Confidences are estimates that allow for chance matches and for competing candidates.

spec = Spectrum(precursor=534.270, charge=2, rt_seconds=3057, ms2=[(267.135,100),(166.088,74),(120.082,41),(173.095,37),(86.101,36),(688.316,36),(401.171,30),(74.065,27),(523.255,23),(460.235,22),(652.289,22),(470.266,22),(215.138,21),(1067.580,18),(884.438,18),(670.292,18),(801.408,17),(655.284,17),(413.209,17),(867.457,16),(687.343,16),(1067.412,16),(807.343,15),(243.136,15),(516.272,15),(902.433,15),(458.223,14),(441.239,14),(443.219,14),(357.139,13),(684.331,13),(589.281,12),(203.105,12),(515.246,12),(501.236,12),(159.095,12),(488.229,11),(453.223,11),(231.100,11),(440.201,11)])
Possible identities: {"AEIGSTEITF": "98%"}
Modified residues: none; Calculated monoisotopic mass: 1066.5183 Da; Share of listed intensity explained: 51%; Protein: RNA 3'-terminal phosphate cyclase (RTCA, O00442); Residues: 70-79; Organism: Homo sapiens
Peaks accounted for:
y1	166.088
y2	267.135
y8	867.457
b5	458.223
b7	688.316
b8	801.408
b9	902.433
b7-H2O	670.292
b9-H2O	884.438
a2	173.095
internal TE-CO	203.105
internal IT	215.138
internal TE	231.100
internal EI	243.136
Imm-F	120.082

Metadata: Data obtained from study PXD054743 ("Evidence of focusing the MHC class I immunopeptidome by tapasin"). Source organism: Homo sapiens. Conditions of this sample: strain: LCL 721.220; material: B-lymphoblast cell line; genotype: HLA-B*44:05 with tapasin; extract: MHC class I immunoaffinity purified peptides, acid eluted; fraction: 1. Digestion: none; peptides measured without protease treatment. Mass spectrometer used: TripleTOF 5600.